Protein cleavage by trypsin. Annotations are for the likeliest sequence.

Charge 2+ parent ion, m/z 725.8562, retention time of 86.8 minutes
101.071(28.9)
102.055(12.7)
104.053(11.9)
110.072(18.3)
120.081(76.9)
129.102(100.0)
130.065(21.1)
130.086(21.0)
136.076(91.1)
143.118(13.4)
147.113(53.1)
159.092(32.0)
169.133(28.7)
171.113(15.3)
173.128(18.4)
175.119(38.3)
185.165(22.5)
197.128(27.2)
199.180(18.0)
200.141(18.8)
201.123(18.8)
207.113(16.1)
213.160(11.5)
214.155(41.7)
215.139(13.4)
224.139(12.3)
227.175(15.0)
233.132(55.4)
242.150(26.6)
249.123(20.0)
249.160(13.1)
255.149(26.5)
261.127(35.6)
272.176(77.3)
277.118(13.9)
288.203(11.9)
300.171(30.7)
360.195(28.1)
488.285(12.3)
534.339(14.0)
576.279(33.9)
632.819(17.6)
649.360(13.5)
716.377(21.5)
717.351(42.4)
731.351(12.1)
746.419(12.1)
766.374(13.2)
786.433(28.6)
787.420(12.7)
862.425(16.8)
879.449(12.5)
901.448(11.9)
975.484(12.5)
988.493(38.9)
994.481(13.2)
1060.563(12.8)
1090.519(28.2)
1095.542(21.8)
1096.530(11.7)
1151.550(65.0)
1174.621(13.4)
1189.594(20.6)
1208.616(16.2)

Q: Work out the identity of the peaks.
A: y1 175.119, y4 534.339, y5 649.360, y6 786.433, y7 901.448, y8 988.493, y9 1151.550, y9^2 576.279, y10^2 632.819, b2 300.171, a2 272.176, p-NH3^2 717.351, imm. H 110.072, imm. F 120.081, imm. Y 136.076, imm. W 159.092

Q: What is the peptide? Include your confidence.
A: {"WLYSDHDIFVR": "99%"}

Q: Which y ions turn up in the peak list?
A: y1, y4, y5, y6, y7, y8, y9 and y10.

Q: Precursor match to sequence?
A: The theoretical value, m/z 725.8593, yields a relative error of -4.3 ppm.